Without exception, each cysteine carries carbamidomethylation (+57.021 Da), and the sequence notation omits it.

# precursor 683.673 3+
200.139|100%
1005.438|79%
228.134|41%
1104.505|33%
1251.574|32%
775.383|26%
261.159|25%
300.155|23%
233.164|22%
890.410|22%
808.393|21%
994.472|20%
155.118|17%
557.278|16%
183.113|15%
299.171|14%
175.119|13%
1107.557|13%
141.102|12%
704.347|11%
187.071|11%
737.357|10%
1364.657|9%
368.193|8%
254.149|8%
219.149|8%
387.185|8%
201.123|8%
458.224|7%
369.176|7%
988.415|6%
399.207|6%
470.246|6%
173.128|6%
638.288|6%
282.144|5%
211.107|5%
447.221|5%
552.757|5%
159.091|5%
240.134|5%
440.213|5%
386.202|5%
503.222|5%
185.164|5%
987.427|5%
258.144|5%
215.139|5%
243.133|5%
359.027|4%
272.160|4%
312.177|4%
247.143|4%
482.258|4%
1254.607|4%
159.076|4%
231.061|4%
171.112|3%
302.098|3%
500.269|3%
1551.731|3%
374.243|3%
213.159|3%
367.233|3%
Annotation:
ion	m/z
y(1)+	175.119
y(2)+	312.177
y(3)+	399.207
y(4)+	470.246
y(5)+	557.278
y(6)+	704.347
y(7)+	775.383
y(8)+	890.410
y(9)+	1005.438
y(9)++	503.222
y(10)+	1104.505
y(10)++	552.757
y(11)+	1251.574
y(12)+	1364.657
b(2)+	228.134
b(3)+	299.171
b(4)+	386.202
y(9)-H2O+	987.427
y(9)-NH3+	988.415
b(2)-NH3+	211.107
b(3)-NH3+	282.144
b(4)-H2O+	368.193
b(4)-NH3+	369.176
b(5)-NH3+	482.258
a(2)+	200.139
int. AS	159.076
int. LG	171.112
int. SL-CO	173.128
int. SL-H2O	183.113
int. GE	187.071
int. SL	201.123
int. EI-CO	215.139
int. FV-CO	219.149
int. N[+0.9840]D	231.061
int. IF-CO	233.164
int. SLG-H2O	240.134
int. EI	243.133
int. FV	247.143
int. IAS-H2O	254.149
int. SLG	258.144
int. IF	261.159
int. IAS	272.160
int. LGE	300.155
int. N[+0.9840]DA	302.098
int. SLGE	387.185
int. GEIF	447.221
Candidate sequences:
* NIASLGEIFVN[+0.9840]DAFSASHR: 0.99
Mods: deamidation on N11
Elemental formula: C90H137N25O30
Matched intensity: 82%
Cleavages seen: 15 of 18
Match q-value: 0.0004
Precursor neutral mass: 2047.997 Da

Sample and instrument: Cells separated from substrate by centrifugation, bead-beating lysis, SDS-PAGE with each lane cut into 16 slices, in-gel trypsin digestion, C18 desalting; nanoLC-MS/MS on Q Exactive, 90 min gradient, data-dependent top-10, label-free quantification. The sample: organism: SEM1b microbial consortium (Ruminiclostridium thermocellum, Coprothermobacter proteolyticus, Methanothermobacter thermautotrophicus and others); material: cells from culture; medium: spruce cellulose medium; time: 13 h. The sample was digested using trypsin. Spectra from Q Exactive, fragmentation method HCD.